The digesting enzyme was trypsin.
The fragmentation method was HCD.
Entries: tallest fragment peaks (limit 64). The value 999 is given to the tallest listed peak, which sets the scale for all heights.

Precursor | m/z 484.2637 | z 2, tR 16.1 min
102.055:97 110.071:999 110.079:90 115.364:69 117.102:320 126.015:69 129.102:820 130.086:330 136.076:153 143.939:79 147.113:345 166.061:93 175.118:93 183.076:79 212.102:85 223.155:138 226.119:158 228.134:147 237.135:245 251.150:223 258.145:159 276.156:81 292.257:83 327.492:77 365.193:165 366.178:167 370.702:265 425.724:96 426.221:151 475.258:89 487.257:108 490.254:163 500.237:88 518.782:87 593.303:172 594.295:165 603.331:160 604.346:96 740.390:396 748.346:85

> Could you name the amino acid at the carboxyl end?
Lysine, K.

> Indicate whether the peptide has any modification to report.
No.

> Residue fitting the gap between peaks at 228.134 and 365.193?
The difference is 137.059, which corresponds to histidine (H), residue mass 137.059.

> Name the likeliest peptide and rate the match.
VQHLDVEK, probability 99%

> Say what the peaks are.
  147.11 y1
  276.16 y2
  490.25 y4
  603.33 y5
  740.39 y6
  370.70 y6(2+)
  228.13 b2
  365.19 b3
  593.30 b5
  129.10 y1-18
  130.09 y1-17
  258.15 y2-18
  425.72 y7-18(2+)
  426.22 y7-17(2+)
  475.26 precursor-18(2+)
  223.16 internal HL-28
  251.15 internal HL
  366.18 internal HLD
  102.06 E immonium
  110.07 H immonium

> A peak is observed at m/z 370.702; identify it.
m/z: 370.702 | Ion: y6(2+) | Description: the last 6 residues (HLDVEK), charge 2+

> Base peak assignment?
Peak at m/z 110.071, assigned H immonium: the immonium ion of histidine.

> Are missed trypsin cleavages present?
The peptide contains none.